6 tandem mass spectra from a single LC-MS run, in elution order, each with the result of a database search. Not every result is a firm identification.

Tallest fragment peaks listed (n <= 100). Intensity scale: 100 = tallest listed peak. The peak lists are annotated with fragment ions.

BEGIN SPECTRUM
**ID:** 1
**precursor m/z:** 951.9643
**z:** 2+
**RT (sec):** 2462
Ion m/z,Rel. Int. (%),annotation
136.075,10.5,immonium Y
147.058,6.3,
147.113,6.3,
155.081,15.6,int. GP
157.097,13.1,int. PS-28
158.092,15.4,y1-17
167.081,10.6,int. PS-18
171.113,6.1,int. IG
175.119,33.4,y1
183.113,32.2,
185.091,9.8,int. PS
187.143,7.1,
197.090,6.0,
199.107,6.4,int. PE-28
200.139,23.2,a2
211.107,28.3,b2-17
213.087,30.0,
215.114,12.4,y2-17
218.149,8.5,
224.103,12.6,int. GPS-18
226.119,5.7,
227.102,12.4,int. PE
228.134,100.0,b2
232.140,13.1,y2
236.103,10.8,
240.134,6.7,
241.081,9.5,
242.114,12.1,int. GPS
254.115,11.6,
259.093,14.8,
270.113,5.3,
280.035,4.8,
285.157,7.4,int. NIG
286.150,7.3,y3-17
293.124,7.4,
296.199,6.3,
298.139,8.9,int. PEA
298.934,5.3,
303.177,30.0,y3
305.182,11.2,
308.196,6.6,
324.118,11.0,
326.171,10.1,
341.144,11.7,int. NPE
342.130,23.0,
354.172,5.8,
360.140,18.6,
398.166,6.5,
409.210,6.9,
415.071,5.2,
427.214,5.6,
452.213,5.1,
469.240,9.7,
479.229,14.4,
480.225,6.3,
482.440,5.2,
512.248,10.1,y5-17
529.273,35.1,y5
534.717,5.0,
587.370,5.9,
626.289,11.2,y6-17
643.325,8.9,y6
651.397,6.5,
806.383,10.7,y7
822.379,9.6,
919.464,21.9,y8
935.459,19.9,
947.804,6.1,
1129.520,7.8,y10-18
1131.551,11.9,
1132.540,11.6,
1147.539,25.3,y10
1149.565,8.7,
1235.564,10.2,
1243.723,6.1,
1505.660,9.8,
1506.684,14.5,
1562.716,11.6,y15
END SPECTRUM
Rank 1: LNIGPSSSP[Oxidation]DIYNPEAGR, moderate, 65%; alternatively LNIGP[Oxidation]SSSPDIYNPEAGR, very low, 5%; alternatively anything else, very low, 30%
Too few site-determining ions to place the modification firmly.

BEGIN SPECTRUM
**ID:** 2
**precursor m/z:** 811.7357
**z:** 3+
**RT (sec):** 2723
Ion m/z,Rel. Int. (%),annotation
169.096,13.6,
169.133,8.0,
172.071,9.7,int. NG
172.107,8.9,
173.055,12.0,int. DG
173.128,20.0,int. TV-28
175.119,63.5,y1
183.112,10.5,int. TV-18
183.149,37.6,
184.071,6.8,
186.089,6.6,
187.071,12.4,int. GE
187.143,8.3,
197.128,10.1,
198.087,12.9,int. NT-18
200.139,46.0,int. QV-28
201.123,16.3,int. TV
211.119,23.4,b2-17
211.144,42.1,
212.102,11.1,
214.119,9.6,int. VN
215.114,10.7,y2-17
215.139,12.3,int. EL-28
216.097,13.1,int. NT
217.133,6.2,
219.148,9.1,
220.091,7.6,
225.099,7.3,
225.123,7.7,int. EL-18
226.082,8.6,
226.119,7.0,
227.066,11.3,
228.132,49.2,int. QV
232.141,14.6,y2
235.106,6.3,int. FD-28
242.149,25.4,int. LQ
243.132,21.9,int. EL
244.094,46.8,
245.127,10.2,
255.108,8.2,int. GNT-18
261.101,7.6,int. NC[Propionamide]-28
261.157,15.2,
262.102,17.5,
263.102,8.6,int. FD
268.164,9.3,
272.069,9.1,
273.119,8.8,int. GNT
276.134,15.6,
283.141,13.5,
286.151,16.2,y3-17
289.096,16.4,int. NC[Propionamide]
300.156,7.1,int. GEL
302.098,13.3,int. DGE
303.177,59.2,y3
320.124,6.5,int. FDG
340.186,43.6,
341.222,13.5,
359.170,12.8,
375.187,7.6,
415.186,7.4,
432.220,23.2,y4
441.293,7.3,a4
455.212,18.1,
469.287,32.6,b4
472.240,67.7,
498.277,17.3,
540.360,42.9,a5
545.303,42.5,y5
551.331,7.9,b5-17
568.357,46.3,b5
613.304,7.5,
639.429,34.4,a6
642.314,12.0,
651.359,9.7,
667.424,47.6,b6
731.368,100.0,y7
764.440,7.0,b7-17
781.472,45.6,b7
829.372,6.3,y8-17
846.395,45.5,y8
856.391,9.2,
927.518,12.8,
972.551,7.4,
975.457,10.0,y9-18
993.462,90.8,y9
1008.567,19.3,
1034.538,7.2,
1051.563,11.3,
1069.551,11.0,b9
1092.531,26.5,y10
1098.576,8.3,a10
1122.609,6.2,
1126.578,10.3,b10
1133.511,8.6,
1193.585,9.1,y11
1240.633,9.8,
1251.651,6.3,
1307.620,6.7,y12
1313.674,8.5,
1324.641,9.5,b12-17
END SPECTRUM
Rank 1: ARLQVVNC[Propionamide]NGNTVFDGELEAGR, moderate, 75%; alternatively anything else, very low, 25%

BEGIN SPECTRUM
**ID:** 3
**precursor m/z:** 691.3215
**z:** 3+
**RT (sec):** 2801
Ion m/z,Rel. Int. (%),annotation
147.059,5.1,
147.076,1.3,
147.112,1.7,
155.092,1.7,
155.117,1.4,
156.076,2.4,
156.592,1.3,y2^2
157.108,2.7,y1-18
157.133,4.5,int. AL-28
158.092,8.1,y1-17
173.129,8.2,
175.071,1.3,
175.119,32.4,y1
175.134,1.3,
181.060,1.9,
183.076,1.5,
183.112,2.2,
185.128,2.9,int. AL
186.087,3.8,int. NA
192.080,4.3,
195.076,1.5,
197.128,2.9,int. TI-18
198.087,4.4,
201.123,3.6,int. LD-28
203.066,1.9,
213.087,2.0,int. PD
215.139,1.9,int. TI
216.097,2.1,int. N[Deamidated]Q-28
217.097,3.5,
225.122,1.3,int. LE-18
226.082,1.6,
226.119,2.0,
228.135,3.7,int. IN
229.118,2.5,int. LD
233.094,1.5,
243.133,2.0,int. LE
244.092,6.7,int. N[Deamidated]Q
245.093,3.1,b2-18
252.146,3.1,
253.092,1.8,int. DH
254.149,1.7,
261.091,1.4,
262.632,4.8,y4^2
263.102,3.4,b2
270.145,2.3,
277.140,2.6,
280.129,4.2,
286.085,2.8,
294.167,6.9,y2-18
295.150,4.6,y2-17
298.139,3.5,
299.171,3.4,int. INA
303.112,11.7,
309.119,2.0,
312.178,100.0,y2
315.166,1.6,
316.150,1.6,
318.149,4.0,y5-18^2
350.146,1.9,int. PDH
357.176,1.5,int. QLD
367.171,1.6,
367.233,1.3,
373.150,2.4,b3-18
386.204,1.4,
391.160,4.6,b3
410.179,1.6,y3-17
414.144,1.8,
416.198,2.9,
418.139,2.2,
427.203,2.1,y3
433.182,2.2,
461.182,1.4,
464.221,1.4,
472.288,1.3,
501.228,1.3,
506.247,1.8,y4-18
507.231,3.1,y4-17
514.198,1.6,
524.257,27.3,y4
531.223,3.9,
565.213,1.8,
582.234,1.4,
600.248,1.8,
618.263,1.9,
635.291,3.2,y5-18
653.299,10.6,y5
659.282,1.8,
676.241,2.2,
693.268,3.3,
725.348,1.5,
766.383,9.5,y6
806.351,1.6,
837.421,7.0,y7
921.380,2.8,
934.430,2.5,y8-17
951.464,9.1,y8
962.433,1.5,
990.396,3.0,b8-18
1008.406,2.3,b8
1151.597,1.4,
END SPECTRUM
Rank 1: FN[Deamidated]QC[Carbamidomethyl]QLDTINALEPDHR, high, 90%; alternatively FNQ[Deamidated]C[Carbamidomethyl]QLDTINALEPDHR, very low, 5%
Too few site-determining ions to place the modification firmly.
Molecular formula: C87H134N26O31S
Bonds covered: 11 of 16

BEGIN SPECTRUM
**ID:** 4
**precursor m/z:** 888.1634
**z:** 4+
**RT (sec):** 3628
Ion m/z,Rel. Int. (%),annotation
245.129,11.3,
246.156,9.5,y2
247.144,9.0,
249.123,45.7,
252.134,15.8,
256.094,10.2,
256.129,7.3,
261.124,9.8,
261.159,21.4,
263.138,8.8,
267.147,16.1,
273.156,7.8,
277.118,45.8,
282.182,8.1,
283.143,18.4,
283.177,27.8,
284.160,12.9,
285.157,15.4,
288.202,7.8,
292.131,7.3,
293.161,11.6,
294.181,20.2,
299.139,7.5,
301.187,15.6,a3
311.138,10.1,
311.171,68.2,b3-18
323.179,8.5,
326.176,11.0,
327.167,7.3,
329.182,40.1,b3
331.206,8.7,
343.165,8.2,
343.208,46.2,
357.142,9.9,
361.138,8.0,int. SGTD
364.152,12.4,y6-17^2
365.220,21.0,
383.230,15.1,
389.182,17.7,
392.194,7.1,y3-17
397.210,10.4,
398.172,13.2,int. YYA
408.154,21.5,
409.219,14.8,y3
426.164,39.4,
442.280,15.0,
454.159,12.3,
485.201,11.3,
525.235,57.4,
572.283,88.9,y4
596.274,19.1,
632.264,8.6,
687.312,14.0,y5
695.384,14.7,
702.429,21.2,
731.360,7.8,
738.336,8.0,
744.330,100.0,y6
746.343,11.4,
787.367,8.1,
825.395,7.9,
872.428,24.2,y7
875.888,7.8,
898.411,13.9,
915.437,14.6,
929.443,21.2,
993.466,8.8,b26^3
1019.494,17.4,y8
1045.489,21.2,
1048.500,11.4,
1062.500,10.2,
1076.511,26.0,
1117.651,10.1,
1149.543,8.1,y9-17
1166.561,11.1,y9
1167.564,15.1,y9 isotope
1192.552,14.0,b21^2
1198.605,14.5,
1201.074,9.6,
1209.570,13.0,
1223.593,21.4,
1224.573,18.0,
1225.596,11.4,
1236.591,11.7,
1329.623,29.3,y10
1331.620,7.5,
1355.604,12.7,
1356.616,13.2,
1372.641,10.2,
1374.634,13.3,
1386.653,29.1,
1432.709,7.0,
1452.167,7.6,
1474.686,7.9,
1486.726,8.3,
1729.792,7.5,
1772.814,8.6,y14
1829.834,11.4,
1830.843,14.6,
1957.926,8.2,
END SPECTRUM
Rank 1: NTIFESGTDAAFASHK[Succinyl]TNEVYFFKGDYYAR, very low, 30%; alternatively anything else, moderate, 70%

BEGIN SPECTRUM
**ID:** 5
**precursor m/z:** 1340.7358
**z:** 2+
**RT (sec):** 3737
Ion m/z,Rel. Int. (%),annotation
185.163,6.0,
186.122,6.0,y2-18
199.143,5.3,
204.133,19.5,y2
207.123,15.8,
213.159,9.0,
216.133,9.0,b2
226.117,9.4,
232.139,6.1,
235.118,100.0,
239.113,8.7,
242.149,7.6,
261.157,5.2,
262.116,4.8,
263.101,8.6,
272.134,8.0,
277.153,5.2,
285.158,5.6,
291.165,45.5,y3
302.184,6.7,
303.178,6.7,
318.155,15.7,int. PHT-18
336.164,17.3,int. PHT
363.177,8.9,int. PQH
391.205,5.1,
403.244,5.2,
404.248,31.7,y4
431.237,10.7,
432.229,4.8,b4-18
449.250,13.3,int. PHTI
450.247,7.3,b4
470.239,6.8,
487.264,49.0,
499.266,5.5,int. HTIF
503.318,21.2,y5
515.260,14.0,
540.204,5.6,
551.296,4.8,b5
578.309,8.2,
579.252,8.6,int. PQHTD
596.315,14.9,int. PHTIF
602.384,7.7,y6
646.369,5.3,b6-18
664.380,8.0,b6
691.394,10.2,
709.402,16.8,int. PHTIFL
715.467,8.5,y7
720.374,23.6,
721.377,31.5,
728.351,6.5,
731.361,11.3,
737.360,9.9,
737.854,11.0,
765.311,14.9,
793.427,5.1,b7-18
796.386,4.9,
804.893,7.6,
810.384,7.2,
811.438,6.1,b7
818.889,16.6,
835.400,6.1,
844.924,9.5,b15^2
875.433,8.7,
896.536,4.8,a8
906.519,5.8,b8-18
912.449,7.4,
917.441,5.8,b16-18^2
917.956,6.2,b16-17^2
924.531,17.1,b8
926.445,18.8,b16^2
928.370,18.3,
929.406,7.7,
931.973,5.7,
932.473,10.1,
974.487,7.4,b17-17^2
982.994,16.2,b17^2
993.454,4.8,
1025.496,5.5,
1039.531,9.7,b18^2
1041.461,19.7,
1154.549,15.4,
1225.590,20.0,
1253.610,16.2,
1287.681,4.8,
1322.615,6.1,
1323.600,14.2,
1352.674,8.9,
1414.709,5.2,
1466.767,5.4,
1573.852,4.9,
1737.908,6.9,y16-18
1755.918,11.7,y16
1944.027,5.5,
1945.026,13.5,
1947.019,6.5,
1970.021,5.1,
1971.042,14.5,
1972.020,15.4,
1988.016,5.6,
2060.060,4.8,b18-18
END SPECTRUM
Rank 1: SKPHTIFLPQHTDADYILVVLSGK isolated at M+1, very high, 99%
Molecular formula: C124H195N31O35
Bonds covered: 14 of 23

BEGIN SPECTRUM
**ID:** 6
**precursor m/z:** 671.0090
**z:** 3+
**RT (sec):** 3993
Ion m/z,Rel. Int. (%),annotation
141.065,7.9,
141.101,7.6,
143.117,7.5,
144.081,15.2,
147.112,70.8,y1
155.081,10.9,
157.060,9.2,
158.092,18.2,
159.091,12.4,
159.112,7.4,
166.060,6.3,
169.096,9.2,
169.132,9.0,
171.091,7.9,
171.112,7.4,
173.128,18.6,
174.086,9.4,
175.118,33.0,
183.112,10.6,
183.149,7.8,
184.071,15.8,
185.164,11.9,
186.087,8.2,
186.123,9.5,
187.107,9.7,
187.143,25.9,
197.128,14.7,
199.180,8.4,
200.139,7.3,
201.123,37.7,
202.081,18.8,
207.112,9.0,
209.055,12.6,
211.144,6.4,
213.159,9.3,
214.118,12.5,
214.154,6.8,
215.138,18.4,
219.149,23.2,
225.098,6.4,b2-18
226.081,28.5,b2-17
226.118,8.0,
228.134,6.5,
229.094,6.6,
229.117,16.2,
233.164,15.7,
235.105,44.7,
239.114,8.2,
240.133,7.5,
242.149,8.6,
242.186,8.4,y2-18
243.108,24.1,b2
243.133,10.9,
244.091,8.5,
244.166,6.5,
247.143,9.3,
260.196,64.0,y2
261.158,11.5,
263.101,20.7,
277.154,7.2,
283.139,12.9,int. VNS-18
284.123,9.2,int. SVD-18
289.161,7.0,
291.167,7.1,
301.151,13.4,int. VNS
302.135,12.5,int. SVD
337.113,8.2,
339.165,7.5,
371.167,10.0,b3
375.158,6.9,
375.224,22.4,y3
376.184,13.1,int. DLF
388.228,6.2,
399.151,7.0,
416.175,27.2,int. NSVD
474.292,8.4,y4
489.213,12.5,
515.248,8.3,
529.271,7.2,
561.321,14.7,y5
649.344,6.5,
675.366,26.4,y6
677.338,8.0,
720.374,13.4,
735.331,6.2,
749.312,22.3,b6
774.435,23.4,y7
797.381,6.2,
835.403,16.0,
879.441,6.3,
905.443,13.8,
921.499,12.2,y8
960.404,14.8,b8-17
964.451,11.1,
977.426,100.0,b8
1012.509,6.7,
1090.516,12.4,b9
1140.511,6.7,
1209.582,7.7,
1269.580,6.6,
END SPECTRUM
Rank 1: NQQLQDLDLFVNSVDLK with a sodium ion in place of a proton (+21.982 Da); the site is not settled, low, 45%; alternatively NQQLQDLDIFVNSVDIK with a sodium ion in place of a proton (+21.982 Da) (unlocalised), low, 45%
Leucine and isoleucine cannot be told apart here.

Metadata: Protein cleavage by trypsin. Which fragmentation method? HCD.